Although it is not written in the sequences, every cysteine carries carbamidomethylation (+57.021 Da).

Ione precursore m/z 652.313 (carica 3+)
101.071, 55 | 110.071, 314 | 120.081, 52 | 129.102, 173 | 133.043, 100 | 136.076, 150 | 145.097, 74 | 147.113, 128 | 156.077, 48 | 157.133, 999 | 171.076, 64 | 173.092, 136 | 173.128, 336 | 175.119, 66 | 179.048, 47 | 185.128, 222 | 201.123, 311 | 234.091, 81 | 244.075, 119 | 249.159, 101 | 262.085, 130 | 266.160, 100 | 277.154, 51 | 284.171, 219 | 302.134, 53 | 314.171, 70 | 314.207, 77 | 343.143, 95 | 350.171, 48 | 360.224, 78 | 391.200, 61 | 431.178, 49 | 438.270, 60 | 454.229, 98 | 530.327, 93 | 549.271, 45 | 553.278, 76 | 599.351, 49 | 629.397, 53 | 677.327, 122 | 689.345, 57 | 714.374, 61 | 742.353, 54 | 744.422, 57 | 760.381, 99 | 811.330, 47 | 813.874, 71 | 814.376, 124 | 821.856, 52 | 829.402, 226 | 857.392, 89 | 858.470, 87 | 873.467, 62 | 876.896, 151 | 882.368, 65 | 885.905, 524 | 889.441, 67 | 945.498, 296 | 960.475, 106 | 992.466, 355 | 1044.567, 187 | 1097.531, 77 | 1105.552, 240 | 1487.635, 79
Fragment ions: y1 +K (147.113), y2 +H (284.171), y7 (889.441), y8 +A (960.475), y9 +H (1097.531), y9(2+) (549.271), y12(2+) +GAQ (677.327), y15(2+) +GSE (813.874), y16(2+) +S (857.392), y17(2+) +G (885.905), b2 +AI (185.128), y1-H2O (129.102), y2-H2O (266.160), y17-H2O(2+) (876.896), a2 (157.133), internal-ALE (314.171), immonium Q (101.071), immonium H (110.071), immonium Y (136.076), y15(2+) M+1 (814.376)
Suggested sequence: AIGSGSEGAQHALEEAYHK (0.99)
Mods: none
Molecular formula: C83H127N25O30
Theoretical neutral mass: 1953.9181 Da
Bond coverage: 9 of 18
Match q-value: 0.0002
Protein: Proteasome subunit alpha type (LOC116305451, A0A6P8IZM9)
Order taken from the database: A1-I2, G5-E7, G8-Q10, L13-Y17

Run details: Species of origin: Actinia fragacea. Cleaved with trypsin. Instrument used: Q Exactive HF.